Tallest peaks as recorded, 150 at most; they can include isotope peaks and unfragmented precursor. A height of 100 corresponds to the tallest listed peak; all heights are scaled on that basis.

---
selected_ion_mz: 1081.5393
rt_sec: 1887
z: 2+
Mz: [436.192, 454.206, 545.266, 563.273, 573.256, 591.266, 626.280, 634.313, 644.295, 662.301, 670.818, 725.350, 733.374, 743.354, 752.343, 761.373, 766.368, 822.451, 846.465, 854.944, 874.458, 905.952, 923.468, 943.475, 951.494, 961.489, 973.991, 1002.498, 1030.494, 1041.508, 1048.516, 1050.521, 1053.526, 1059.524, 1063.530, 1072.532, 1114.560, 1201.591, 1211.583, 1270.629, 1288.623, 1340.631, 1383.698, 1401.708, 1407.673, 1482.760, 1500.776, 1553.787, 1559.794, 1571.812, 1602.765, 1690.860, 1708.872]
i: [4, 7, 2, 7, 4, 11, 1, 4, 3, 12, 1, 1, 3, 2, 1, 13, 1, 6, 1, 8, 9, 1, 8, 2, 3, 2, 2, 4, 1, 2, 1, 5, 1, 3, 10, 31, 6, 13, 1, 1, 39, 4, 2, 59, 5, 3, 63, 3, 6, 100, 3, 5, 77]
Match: GTGTHHAVLSSYEYVSQGLR
Chance of being right: 0.99
Other contenders: none found
Chemical formula: C94H144N28O31 | Calculated mass: 2161.0552 Da | Precursor error: +4.1 ppm | Matched intensity: 91% | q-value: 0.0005 | Precursor neutral mass: 2161.064 Da | Cleavage: one end was not made by the enzyme | Order not shown by the fragments: G1-T2, S16-R20
Peak annotations:
436.19 → b5-H2O+
454.21 → b5+
563.27 → a6+
573.26 → b6-H2O+
591.27 → b6+
644.30 → b7-H2O+
662.30 → b7+
670.82 → b13++
733.37 → a8+
743.35 → b8-H2O+
752.34 → b14++
761.37 → b8+
822.45 → y7+
846.47 → a9+
854.94 → y15++
874.46 → b9+
923.47 → y16++
943.48 → b10-H2O+
951.49 → y8+
961.49 → b10+
973.99 → y17++
1002.50 → y18++
1048.52 → b11+
1072.53 → precursor-H2O++
1114.56 → y9+
1201.59 → y10+
1211.58 → b12+
1288.62 → y11+
1340.63 → b13+
1383.70 → y12-H2O+
1401.71 → y12+
1482.76 → y13-H2O+
1500.78 → y13+
1571.81 → y14+
1602.77 → b15+
1690.86 → y15-H2O+
1708.87 → y15+

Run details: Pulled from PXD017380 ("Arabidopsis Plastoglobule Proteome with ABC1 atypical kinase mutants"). This sample is of Arabidopsis thaliana origin. Conditions of this sample: strain: Col-0; time: 2.5 weeks growth; medium: soil, 16 hour photoperiod. Digestion enzyme: trypsin. Data acquired on Q Exactive.